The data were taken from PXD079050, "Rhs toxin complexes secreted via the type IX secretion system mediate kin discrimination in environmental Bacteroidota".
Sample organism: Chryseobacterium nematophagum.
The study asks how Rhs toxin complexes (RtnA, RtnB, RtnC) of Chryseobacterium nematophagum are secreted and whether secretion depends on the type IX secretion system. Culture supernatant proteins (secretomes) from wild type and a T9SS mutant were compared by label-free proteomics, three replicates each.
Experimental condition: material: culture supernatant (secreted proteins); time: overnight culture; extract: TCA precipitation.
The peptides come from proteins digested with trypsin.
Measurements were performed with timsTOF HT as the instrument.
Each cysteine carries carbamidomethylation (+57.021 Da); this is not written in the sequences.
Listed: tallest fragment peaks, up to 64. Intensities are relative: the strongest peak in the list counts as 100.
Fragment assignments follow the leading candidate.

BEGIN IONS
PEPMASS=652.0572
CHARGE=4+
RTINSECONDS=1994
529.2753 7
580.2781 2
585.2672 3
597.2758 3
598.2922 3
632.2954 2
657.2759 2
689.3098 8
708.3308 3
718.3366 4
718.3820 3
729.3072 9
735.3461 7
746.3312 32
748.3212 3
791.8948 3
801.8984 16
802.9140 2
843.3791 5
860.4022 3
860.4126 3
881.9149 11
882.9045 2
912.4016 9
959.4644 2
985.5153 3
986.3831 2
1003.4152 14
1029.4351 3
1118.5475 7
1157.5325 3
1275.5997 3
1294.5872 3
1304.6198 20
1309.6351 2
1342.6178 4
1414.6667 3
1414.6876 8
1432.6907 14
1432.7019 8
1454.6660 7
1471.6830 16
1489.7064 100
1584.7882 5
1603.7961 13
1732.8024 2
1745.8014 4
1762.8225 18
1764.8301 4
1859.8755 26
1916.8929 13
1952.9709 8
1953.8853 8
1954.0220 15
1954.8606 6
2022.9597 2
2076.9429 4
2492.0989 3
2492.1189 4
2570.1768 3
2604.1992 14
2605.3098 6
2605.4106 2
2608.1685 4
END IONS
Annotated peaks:
ion	m/z
y7	718.3820
y10 +DRE	1118.5475
y11 +W	1304.6198
y12 +Q	1432.6907
y13 +G	1489.7064
y14++ +I	801.8984
y15 +C	1762.8225
y15++	881.9149
y16 +P	1859.8755
y17 +G	1916.8929
y18 +C	2076.9429
y22	2492.0989
b5	529.2753
b6 +C	689.3098
b7 +G	746.3312
b8 +P	843.3791
b9 +C	1003.4152
y9-H2O	985.5153
y12-H2O	1414.6667
y12-NH3++	708.3308
y14-H2O	1584.7882
y15-NH3	1745.8014
b7-NH3	729.3072
b9-NH3	986.3831
a7	718.3366
Sequences that fit:
1. IFT[Dehydrated]NACGPCIGQWDREGAEKGEK (85%)
2. anything else (15%)
Error: +5.7 ppm
Explained intensity: 63%
Bond coverage: 11 of 22
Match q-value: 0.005
Stretches of unproven order: F2-A5, D14-E16, G17-K23